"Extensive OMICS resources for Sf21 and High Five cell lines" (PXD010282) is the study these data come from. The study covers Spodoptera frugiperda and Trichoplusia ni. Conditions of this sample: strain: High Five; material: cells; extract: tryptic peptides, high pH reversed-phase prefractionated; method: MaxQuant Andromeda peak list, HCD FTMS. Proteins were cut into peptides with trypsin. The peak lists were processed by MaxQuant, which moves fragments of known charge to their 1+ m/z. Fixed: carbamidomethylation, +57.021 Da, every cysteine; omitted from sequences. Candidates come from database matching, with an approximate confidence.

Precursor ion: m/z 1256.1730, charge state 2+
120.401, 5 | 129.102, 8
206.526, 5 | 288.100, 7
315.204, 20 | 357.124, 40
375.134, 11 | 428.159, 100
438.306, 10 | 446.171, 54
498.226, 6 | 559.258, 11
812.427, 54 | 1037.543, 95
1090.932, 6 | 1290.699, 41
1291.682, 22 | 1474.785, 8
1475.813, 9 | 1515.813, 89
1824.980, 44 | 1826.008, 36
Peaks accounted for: 315.204 y3 +PAK, 812.427 y9, 1037.543 y11 +PQ, 1290.699 y14 +PGV, 1515.813 y16 +PQ, 1824.980 y19 +PVL, 288.100 b2 +[+42.0106]-MN, 375.134 b3 +S, 446.171 b4 +A, 559.258 b5 +L, 129.102 y1-H2O, 357.124 b3-H2O, 428.159 b4-H2O, 438.306 internal LKPV
Peptide: [+42.0106]-MNSALKPVLPQPGVPQPGGQASPAK [highly likely, 90%]
Mods: acetylation on the N-terminus; Elemental formula: C111H183N31O33S; Theoretical neutral mass: 2510.3315 Da; Precursor error: -0.0 ppm; Explained intensity: 86%; Bonds covered: 10 of 24; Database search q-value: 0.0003; Precursor neutral mass: 2510.331 Da